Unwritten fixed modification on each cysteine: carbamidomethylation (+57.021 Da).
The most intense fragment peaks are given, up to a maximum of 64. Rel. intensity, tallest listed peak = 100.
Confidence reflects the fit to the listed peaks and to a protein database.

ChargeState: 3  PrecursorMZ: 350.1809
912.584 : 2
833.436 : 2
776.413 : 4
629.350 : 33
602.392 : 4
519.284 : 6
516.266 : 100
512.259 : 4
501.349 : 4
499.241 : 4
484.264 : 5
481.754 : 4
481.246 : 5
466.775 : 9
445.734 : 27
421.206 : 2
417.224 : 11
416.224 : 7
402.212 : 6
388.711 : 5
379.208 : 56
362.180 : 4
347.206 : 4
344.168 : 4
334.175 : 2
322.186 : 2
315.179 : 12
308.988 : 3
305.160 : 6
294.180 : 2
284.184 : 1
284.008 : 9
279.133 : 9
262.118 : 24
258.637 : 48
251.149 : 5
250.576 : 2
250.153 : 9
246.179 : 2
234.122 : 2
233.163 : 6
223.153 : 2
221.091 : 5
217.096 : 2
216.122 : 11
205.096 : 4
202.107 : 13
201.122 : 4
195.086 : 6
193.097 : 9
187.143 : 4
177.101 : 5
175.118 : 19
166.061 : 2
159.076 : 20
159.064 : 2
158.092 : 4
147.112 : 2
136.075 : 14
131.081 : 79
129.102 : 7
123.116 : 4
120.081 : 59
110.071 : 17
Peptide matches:
1. SAGGFIHGFR (confidence 99%)
Mods: none
Chemical formula: C48H69N15O12
Error: -3.9 ppm
Taxon: Homo sapiens
Ions assigned: 175.118 y1 | 322.186 y2 | 379.208 y3 | 516.266 y4 | 258.637 y4²⁺ | 629.350 y5 | 315.179 y5²⁺ | 776.413 y6 | 388.711 y6²⁺ | 833.436 y7 | 417.224 y7²⁺ | 445.734 y8²⁺ | 159.076 b2 | 158.092 y1-NH3 | 305.160 y2-NH3 | 362.180 y3-NH3 | 499.241 y4-NH3 | 131.081 a2 | 177.101 GF-CO internal | 195.086 HG internal | 205.096 GF internal | 223.153 IH-CO internal | 251.149 IH internal | 262.118 GGF internal | 110.071 immonium H | 120.081 immonium F

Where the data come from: The sample was taken from Homo sapiens. Digestion enzyme: trypsin. Fragmentation type: HCD.